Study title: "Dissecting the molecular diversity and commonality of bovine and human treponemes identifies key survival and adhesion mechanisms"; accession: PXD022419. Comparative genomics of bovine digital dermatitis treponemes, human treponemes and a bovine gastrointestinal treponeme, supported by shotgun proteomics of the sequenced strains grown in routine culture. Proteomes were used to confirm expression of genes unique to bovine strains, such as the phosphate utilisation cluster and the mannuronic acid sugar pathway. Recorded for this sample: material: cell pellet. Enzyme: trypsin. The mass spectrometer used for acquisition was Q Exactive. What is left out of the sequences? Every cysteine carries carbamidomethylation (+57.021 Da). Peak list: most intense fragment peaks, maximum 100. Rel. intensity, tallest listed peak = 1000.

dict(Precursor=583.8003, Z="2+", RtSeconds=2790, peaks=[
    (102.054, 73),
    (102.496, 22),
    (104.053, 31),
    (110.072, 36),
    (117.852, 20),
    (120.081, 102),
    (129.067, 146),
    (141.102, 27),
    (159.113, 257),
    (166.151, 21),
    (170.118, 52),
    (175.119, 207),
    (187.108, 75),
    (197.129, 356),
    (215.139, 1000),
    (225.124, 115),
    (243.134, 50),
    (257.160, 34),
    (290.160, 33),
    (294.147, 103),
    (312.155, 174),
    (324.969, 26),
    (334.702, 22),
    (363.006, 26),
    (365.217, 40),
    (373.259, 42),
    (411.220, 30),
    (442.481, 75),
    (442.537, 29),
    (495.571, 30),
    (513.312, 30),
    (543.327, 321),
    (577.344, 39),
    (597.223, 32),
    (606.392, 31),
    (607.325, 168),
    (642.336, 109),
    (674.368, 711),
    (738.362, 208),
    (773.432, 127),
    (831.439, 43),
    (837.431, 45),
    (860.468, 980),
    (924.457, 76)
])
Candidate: EISVMSM(ox)VVR, probability 0.98
Error: +2.2 ppm
Matched intensity: 71%
Neutral mass: 1165.586 Da
Stretches of unproven order: E1-I2, S6-M7
Identified fragments: 175.12 is y1 +R, 373.26 is y3 +VV, 607.33 is y5 +SM(ox), 738.36 is y6 +M, 837.43 is y7 +V, 924.46 is y8 +S, 243.13 is b2 +EI, 257.16 is y2-17, 543.33 is y5-64, 674.37 is y6-64, 773.43 is y7-64, 860.47 is y8-64, 225.12 is b2-18, 312.16 is b3-18, 411.22 is b4-18, 102.05 is a1, 215.14 is a2, 104.05 is imm(M)